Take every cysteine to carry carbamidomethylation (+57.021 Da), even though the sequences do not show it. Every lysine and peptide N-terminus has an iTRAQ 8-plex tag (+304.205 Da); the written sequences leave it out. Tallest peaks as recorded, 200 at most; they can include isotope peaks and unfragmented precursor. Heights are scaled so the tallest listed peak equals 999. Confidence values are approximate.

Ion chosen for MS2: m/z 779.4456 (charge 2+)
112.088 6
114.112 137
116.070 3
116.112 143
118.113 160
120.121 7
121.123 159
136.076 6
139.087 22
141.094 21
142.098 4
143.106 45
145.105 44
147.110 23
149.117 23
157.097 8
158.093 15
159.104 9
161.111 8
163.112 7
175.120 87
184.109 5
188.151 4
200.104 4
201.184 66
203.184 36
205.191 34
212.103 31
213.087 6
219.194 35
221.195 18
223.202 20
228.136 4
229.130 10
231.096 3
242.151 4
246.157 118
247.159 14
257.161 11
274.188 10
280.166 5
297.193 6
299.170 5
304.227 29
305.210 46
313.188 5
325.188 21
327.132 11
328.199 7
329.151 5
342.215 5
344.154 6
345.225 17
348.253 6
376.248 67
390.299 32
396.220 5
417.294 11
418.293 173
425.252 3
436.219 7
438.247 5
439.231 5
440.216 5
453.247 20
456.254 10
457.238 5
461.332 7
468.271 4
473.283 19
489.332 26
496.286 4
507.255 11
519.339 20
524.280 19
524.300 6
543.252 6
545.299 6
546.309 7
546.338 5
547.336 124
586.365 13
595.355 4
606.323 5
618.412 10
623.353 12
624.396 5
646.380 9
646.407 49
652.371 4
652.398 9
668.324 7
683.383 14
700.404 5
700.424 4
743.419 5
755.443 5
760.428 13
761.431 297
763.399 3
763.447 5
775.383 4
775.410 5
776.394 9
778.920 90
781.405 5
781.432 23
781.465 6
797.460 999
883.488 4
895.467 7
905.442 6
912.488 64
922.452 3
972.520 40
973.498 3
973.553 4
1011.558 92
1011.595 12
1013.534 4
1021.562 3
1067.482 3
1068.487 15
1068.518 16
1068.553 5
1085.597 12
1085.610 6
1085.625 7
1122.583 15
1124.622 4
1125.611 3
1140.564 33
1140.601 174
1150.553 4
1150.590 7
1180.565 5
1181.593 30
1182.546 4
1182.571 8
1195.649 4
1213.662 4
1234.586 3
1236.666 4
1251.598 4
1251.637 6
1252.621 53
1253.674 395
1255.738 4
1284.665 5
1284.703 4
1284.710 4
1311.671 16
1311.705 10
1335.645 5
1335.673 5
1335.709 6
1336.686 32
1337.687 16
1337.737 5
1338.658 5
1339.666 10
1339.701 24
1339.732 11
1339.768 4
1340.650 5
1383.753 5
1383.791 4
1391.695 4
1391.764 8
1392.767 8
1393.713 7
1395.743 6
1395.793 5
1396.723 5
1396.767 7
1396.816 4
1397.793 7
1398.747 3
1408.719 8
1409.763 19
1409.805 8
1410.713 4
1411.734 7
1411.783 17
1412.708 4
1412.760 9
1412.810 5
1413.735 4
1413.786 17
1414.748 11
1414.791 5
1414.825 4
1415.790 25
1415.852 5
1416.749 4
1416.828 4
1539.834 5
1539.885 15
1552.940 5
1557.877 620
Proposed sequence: LEVDPNIQAVR
Confidence: 0.99
Alternative assignments: n/a
PTMs: only the fixed ones | Monoisotopic mass: 1556.8829 Da | Mass error: -4.0 ppm | Backbone bonds with an ion: 10 of 10 | Taxon: Felis catus
Ion assignments:
- imm. R-NH3, 112.09
- tag reporter, 114.11
- tag reporter, 116.11
- tag reporter, 118.11
- tag reporter, 120.12
- tag reporter, 121.12
- y1-NH3, 158.09
- y1, 175.12
- internal-PN-CO, 184.11
- internal-QA, 200.10
- internal-PN, 212.10
- internal-DP, 213.09
- internal-IQ, 242.15
- y2-NH3, 257.16
- y2, 274.19
- internal-QAV, 299.17
- intact tag, 305.21
- internal-IQA, 313.19
- internal-PNI, 325.19
- internal-DPN, 327.13
- y3-NH3, 328.20
- y3, 345.23
- a1, 390.30
- b1, 418.29
- internal-DPNI, 440.22
- internal-PNIQ, 453.25
- y4-NH3, 456.25
- y4, 473.28
- a2, 519.34
- internal-PNIQA, 524.28
- b2, 547.34
- y5, 586.37
- a3, 618.41
- internal-PNIQAV, 623.35
- b3, 646.41
- y6-NH3, 683.38
- y6, 700.40
- b4-H2O, 743.42
- b4, 761.43
- y7, 797.46
- y8-NH3, 895.47
- y8, 912.49
- b6, 972.52
- y9, 1011.56
- b7, 1085.60
- y10-H2O, 1122.58
- y10, 1140.60
- b8-H2O, 1195.65
- b8, 1213.66
- b9, 1284.71
- b10, 1383.79
- precursor, 1557.88

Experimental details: The biological material was derived from Felis catus. Proteins were cut into peptides with trypsin. The mass spectrometer was TripleTOF 5600.